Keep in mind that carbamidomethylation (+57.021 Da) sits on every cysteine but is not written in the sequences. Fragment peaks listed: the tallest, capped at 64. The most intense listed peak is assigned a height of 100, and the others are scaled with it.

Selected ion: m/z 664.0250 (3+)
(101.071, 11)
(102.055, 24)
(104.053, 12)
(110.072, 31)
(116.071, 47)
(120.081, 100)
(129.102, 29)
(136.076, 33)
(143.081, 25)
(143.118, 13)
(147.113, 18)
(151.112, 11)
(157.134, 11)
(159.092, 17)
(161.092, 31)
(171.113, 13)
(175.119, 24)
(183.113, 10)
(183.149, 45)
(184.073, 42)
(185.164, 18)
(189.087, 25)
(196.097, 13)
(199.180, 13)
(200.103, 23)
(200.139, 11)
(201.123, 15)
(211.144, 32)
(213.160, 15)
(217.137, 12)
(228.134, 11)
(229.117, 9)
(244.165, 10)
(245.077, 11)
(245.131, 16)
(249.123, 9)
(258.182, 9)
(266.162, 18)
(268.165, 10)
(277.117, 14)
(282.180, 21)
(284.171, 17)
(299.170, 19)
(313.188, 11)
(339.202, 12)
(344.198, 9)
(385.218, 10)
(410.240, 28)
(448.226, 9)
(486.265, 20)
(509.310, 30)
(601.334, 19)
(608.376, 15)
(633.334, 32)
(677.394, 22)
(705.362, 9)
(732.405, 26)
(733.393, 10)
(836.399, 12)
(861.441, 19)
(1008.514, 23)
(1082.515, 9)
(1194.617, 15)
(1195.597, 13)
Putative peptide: STPLAQVVSVFEVFTTHK
Confidence: 99%
Calculated mass: 1989.0571 Da | Error: -2.0 ppm | Intensity explained: 47% | Backbone bonds with an ion: 10 of 17 | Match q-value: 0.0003 | Taxon: Neurospora crassa
Peak identities:
- 120.081: imm F
- 633.334: y5+
- 110.072: imm H
- 161.092: a2+
- 509.310: int PLAQV
- 129.102: y1-H2O+
- 410.240: int PLAQ
- 732.405: y6+
- 189.087: b2+
- 102.055: imm E
- 1008.514: y8+
- 282.180: int PLA
- 486.265: y4+
- 861.441: y7+
- 601.334: y16+++
- 299.170: int AQV
- 266.162: y2-H2O+
- 147.113: y1+
- 284.171: y2+
- 1194.617: y10+
- 608.376: int PLAQVV
- 101.071: imm Q
- 313.188: int LAQ
- 385.218: y3+

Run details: Species of origin: Neurospora crassa. Recorded for this sample: strain: FGSC 2489; genotype: wild type; medium: Vogel's salts, pre-grown on 2% sucrose; treatment: glucomannodextrins; dose: 2 mM; time: 2 minute. Cleaved with trypsin. MS used: Q Exactive.